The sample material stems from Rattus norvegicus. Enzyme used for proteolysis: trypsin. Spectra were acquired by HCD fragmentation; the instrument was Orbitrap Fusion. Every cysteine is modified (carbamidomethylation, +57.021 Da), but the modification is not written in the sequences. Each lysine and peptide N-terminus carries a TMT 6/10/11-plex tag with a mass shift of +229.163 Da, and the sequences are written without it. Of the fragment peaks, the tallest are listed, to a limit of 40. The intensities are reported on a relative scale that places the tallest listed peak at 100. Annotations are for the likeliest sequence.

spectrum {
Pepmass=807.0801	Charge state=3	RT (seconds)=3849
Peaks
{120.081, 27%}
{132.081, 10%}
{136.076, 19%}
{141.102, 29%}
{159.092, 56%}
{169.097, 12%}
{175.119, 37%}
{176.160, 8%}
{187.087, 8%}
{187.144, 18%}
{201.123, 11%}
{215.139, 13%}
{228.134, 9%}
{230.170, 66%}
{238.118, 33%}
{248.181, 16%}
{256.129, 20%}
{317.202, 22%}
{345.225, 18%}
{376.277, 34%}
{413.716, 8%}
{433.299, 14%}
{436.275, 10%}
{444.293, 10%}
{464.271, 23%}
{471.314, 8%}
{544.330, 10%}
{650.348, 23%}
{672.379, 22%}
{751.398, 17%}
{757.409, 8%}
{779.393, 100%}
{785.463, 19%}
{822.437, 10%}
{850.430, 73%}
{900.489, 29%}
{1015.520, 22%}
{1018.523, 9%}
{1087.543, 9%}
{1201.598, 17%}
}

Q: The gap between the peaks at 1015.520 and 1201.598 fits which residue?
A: The residue matching the gap of 186.078 is tryptophan (W), residue mass 186.079.

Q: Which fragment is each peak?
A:
| m/z | ion |
|---|---|
| 120.08 | immonium F |
| 141.10 | internal AP-CO |
| 159.09 | immonium W |
| 169.10 | internal AP |
| 175.12 | y1+ |
| 201.12 | internal SL |
| 228.13 | internal IN |
| 230.17 | whole tag |
| 238.12 | internal PAS-H2O |
| 256.13 | internal PAS |
| 317.20 | b1+ |
| 345.23 | y3+ |
| 436.28 | a2+ |
| 444.29 | y4+ |
| 464.27 | b2+ |
| 650.35 | b3+ |
| 672.38 | y6+ |
| 751.40 | a4+ |
| 779.39 | b4+ |
| 785.46 | y7+ |
| 822.44 | a5+ |
| 850.43 | b5+ |
| 900.49 | y8+ |
| 1015.52 | y9+ |
| 1018.52 | b7+ |
| 1087.54 | b8-H2O+ |
| 1201.60 | y10+ |

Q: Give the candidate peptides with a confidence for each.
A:
#1 SFWEAPASLWDDINNVGLR, probability 99%

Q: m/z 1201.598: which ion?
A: For m/z 1201.598, the assignment is y10+: the last 10 residues (WDDINNVGLR), charge 1+.

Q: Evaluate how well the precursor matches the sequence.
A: Taking 807.0796 as the calculated m/z, the error equals +0.6 ppm.

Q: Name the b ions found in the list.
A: b1, b2, b3, b4, b5 and b7.

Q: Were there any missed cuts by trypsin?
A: No missed sites.